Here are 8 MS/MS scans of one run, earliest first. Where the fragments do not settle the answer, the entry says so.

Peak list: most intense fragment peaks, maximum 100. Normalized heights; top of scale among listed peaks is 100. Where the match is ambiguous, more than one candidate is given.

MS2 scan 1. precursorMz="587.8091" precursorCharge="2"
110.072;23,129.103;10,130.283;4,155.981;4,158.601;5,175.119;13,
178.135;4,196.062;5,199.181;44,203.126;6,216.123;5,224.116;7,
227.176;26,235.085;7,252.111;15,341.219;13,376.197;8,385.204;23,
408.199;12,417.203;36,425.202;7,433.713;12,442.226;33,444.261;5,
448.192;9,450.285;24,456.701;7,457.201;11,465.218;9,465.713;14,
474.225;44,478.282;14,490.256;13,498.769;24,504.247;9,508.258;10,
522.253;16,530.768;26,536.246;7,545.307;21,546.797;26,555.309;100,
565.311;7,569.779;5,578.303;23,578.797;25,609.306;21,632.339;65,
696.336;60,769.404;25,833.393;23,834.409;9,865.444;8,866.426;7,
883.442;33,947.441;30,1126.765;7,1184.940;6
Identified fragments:
555.309,prec-CH4SO^2+
632.339,y6-CH4SO
696.336,y6
474.225,y8^2+
199.181,a2
417.203,y7^2+
442.226,y8-CH4SO^2+
883.442,y8-CH4SO
947.441,y8
530.768,y9^2+
227.176,b2
769.404,y7-CH4SO
578.797,prec-NH3^2+
450.285,a4
498.769,y9-CH4SO^2+
833.393,y7
110.072,imm(H)
385.204,y7-CH4SO^2+
578.303,prec-H2O^2+
545.307,y5-CH4SO
609.306,y5
522.253,y9-NH3^2+
252.111,NH internal
465.713,y8-NH3^2+
478.282,b4
175.119,y1
341.219,b3
408.199,y7-H2O^2+
508.258,y4
465.218,y8-H2O^2+
565.311,b5
224.116,NH-CO internal
444.261,y4-CH4SO
Likeliest peptide: ILNHSTSVM(+15.99)R via the M+1 peak
Confidence: 0.99
Other possibilities: none in contention
Formula: C48H84N16O16S
Bond coverage: 7 of 9
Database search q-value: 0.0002
Organism: Homo sapiens

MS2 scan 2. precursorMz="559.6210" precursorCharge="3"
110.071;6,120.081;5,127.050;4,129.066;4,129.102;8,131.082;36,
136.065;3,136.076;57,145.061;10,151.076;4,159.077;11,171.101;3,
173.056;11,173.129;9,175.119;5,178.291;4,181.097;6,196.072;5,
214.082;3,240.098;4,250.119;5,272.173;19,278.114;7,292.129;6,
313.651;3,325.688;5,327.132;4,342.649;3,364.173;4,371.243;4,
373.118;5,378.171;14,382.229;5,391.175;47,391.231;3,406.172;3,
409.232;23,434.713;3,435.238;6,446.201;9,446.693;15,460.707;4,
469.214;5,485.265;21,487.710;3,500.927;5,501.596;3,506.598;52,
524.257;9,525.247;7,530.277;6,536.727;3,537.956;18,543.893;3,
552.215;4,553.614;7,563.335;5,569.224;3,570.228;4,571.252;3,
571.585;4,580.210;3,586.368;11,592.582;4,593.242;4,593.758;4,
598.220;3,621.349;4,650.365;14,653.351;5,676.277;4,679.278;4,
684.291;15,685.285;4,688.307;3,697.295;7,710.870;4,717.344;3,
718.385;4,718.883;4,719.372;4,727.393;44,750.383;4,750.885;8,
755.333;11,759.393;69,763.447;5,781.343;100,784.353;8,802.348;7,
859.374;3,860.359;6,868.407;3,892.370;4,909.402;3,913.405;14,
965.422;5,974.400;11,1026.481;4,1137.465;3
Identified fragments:
759.393,y12^2+
506.598,y12^3+
727.393,y12-CH4SO^2+
131.082,a2
537.956,prec-CH4SO^3+
650.365,y5
913.405,b8
159.077,b2
586.368,y5-CH4SO
755.333,PDRQEE internal
750.885,y12-NH3^2+
784.353,b7
553.614,prec-NH3^3+
530.277,y13^3+
435.238,y3
382.229,y6^2+
175.119,y1
763.447,y6
325.688,y5^2+
563.335,y4
653.351,y10^2+
750.383,y12-H2O^2+
1026.481,b9
621.349,y10-CH4SO^2+
710.870,y11^2+
371.243,y3-CH4SO
Likeliest peptide: SAPDRQEEISKLM(+15.99)R via the M+1 peak
Confidence: 0.99
Other possibilities: none in contention
Formula: C68H118N22O25S
Bond coverage: 10 of 13
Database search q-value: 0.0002
Organism: Homo sapiens

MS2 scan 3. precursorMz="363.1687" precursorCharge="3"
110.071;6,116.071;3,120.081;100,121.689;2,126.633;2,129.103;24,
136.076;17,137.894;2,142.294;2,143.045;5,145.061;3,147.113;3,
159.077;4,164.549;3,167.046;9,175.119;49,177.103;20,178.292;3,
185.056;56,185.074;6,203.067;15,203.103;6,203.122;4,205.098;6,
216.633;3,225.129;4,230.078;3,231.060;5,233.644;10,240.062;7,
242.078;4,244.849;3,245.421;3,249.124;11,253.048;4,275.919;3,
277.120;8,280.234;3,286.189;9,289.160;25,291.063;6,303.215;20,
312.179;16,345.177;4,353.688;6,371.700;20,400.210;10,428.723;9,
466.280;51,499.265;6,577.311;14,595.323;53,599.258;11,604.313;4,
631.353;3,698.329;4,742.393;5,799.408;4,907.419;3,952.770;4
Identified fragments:
120.081,imm(F)
595.323,y4
466.280,y3
175.119,y1
289.160,y4-H2O^2+
177.103,GF-CO internal
371.700,y5^2+
303.215,y2
136.076,imm(Y)
203.067,a2
577.311,y4-H2O
249.124,FE-CO internal
400.210,y6^2+
233.644,y3^2+
286.189,y2-NH3
428.723,y7^2+
277.120,FE internal
205.098,GF internal
231.060,b2
742.393,y5
225.129,y3-NH3^2+
799.408,y6
230.078,DGG internal
Likeliest peptide: DDGGFEYKR via the M+1 peak
Confidence: 0.99
Other possibilities: none in contention
Formula: C47H67N13O17
Bond coverage: 7 of 8
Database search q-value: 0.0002
Organism: Homo sapiens

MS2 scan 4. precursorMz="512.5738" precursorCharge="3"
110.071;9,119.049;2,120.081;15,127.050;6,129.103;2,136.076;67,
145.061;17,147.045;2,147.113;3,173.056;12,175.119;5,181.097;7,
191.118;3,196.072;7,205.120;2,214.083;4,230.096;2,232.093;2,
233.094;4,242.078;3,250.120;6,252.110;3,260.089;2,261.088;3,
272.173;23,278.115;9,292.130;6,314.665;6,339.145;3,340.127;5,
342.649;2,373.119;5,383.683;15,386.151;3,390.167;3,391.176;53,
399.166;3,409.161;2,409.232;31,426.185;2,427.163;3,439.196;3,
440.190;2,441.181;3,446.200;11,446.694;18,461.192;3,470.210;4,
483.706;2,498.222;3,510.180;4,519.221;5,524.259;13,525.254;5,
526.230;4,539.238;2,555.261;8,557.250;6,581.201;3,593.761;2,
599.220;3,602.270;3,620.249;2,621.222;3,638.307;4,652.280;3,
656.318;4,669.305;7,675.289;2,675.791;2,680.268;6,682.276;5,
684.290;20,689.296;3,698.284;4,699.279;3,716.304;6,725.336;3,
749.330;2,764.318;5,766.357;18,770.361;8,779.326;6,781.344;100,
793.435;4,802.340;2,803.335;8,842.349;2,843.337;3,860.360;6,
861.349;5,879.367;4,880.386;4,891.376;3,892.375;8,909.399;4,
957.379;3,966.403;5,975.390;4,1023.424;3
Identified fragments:
136.076,imm(Y)
766.357,y6
120.081,imm(F)
383.683,y6^2+
110.071,imm(H)
770.361,b7
555.261,y4
669.305,y5
557.250,b5
638.307,b6-H2O
656.318,b6
652.280,y5-NH3
191.118,a2
147.113,y1
386.151,PNC(+71.04) internal
339.145,NHS internal
620.249,PNC(+71.04)YA internal
129.103,y1-H2O
749.330,y6-NH3
539.238,b5-H2O
Likeliest peptide: FANHSVNPNC(+71.04)YAK
Confidence: 0.70
Other possibilities: none in contention

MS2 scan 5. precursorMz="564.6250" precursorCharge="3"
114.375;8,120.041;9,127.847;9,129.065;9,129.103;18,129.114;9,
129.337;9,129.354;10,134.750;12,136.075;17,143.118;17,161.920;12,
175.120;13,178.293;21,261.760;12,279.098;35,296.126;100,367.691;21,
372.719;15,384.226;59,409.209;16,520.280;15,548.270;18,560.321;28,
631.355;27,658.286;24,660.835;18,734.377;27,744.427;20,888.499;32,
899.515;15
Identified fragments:
888.499,y9
560.321,y5
631.355,y6
744.427,y7
660.835,y13^2+
372.719,y7^2+
175.120,y1
129.114,imm(R)
Likeliest peptide: QQIDAM(+15.99)VGSLAGEAKR via the M+2 peak
Confidence: 0.90
Other possibilities: none in contention
Formula: C69H120N22O25S
Bond coverage: 6 of 15
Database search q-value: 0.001
Organism: Homo sapiens

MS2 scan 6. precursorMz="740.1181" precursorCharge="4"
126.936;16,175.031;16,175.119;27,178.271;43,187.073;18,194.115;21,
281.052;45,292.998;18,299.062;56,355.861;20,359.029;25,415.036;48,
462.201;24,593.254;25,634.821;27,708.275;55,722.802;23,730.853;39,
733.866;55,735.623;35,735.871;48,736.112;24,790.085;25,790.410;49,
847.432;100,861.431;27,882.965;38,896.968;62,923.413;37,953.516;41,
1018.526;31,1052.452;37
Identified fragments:
847.432,b16^2+
896.968,b17^2+
708.275,y6
733.866,b14^2+
790.410,b15^2+
735.871,prec-NH3^4+
953.516,b18^2+
923.413,y8
1052.452,y9
735.623,prec-H2O^4+
175.119,y1
634.821,b12^2+
593.254,y5
462.201,y8^2+
Likeliest peptide: GRLPN(+0.98)NSSRPSTPTINVLESKDTDSDR
Confidence: 0.45
Other possibilities: GRLPNN(+0.98)SSRPSTPTINVLESKDTDSDR 0.40

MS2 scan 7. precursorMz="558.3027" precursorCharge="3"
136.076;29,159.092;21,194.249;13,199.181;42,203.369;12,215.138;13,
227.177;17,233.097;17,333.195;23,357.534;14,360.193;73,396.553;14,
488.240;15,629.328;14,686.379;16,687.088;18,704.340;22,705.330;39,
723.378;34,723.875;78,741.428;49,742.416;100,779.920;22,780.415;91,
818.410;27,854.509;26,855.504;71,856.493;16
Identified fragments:
742.416,b6
780.415,y12^2+
723.875,y11^2+
855.504,b7
199.181,a2
705.330,y5
818.410,y6
333.195,y2
159.092,imm(W)
227.177,b2
Likeliest peptide: ILERTEILN(+0.98)QEWK
Confidence: 0.75
Other possibilities: ILERTEILNQ(+0.98)EWK 0.20
Organism: Homo sapiens

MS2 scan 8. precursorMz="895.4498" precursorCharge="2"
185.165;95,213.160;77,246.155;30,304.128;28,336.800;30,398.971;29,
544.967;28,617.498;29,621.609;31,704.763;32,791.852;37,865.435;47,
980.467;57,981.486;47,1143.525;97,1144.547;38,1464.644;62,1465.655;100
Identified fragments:
1465.655,y12 iso1
1143.525,y9
185.165,a2
213.160,b2
1464.644,y12
980.467,y8
865.435,y7
246.155,y2
Likeliest peptide: VLIGTYYDNFC(+71.04)AIAR
Confidence: 0.35
Other possibilities: none in contention

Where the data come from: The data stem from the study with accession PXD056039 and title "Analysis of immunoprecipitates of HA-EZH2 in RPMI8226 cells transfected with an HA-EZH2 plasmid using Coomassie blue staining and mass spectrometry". Sample species: Homo sapiens. Experimental condition: strain: RPMI8226; material: myeloma cell line immunoprecipitate; genotype: transfected with HA-EZH2 plasmid; treatment: anti-HA immunoprecipitation (bait HA-EZH2); extract: anti-HA immunoprecipitate, SDS-PAGE gel band, trypsin digest. Digestion protease: trypsin. Instrument: LTQ Orbitrap, HCD.